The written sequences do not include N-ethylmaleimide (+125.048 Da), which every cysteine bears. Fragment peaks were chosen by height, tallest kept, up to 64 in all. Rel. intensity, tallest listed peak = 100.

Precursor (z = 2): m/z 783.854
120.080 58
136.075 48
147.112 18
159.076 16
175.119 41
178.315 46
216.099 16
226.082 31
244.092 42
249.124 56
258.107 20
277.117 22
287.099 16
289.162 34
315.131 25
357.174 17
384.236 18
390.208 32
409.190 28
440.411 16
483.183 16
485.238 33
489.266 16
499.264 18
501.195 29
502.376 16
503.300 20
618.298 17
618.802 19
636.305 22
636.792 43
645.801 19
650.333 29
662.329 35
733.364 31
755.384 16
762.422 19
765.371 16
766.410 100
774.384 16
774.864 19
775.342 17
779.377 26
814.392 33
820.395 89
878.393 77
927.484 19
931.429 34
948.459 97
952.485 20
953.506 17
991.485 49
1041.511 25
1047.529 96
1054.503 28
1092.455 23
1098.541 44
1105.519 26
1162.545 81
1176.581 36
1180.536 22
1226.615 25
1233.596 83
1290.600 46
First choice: FEQGNLCM(+15.99)LTGGR, probability 99%
Explained intensity: 36%
Bond coverage: 10 of 12
Measured neutral mass: 1565.693 Da
Residues whose order the peaks leave open: F1-E2
Fragment annotation:
120.080 → imm. F
175.119 → y1
216.099 → internal TGG
249.124 → a2
277.117 → b2
289.162 → y3
315.131 → internal EQG
390.208 → y4
503.300 → y5
636.792 → y11-H2O^2
645.801 → y11^2
650.333 → y6
774.864 → parent-H2O^2
775.342 → parent-NH3^2
814.392 → y7-CH4SO
878.393 → y7
991.485 → y8
1098.541 → y10-CH4SO
1105.519 → y9
1162.545 → y10
1290.600 → y11

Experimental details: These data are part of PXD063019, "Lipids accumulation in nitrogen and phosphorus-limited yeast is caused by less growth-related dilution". Organisms in this study: Yarrowia lipolytica and Rhodotorula toruloides. Experimental condition: strain: IFO0880; material: cells; method: label-free data-dependent acquisition, Orbitrap Fusion Lumos. Proteolysis was carried out with trypsin. Fragmentation used: HCD.